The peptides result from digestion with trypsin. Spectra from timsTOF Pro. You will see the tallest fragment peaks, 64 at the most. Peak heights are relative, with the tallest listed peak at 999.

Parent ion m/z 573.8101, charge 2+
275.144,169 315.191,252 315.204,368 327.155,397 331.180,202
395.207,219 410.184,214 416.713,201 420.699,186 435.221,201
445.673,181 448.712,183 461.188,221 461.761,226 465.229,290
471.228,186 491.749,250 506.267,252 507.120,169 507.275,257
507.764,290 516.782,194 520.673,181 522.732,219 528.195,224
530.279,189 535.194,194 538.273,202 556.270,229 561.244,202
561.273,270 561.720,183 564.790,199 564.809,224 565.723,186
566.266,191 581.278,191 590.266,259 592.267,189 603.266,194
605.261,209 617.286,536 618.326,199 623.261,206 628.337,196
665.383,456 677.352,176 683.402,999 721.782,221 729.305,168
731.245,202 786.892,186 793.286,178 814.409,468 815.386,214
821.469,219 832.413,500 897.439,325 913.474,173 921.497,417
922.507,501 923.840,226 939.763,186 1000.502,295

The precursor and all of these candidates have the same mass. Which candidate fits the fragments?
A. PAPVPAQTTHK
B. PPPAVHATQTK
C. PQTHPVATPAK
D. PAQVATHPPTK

Answer: C (PQTHPVATPAK).

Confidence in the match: 95%
Assigned peaks:
315.204,y3
683.402,y7
921.497,y9
561.273,b5
832.413,b8
416.713,b8(2+)
1000.502,b10
665.383,y7-H2O
516.782,y10-NH3(2+)
814.409,b8-H2O
815.386,b8-NH3
491.749,b10-H2O(2+)
564.809,precursor-H2O(2+)